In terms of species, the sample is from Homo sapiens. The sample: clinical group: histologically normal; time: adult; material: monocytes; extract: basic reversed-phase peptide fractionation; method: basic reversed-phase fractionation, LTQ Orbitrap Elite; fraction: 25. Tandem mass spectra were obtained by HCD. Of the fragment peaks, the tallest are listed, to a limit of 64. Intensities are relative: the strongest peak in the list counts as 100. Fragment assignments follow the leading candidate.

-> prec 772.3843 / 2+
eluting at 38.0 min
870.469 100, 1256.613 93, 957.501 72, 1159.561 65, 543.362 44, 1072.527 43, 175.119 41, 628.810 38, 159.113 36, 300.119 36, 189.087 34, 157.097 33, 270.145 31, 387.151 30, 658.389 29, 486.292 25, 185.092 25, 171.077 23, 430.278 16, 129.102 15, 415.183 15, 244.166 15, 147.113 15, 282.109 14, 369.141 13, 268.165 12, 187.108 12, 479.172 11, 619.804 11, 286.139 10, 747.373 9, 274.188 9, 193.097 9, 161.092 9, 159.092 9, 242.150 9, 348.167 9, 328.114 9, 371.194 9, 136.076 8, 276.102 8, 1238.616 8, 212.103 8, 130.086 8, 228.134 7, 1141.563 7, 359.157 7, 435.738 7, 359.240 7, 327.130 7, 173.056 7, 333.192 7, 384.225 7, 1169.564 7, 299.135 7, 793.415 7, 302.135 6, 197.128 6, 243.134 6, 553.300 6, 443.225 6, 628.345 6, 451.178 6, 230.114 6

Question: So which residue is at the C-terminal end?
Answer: That is arginine (R).

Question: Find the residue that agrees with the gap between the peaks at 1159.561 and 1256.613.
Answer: The gap comes to 97.052. The residue that fits is proline (P), residue mass 97.053.

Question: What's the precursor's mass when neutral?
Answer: First m/z − 1.00728, then × 2: 1542.754 Da.

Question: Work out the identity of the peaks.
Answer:
157.097 → internal PS-CO
159.113 → internal SV-CO
161.092 → a2
171.077 → b2-H2O
175.119 → y1
185.092 → internal PS
187.108 → internal SV
189.087 → b2
197.128 → internal VP
270.145 → b3-H2O
282.109 → internal PSD-H2O
300.119 → internal PSD
328.114 → internal PDD
359.240 → y3
371.194 → internal SVPS
387.151 → internal PSDS
415.183 → internal DDIA
430.278 → y4
435.738 → y8(2+)
543.362 → y5
619.804 → y12-H2O(2+)
628.810 → y12(2+)
658.389 → y6
870.469 → y8
957.501 → y9
1072.527 → y10
1159.561 → y11
1256.613 → y12

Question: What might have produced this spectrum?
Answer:
  TSVPSDSPDDIAALR	99%

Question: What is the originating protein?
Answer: Leucine--tRNA ligase, cytoplasmic (LARS1, Q9P2J5), residues 390 to 404.

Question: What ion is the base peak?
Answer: The peak at m/z 870.469 belongs to y8, i.e. the last 8 residues (PDDIAALR), charge 1+.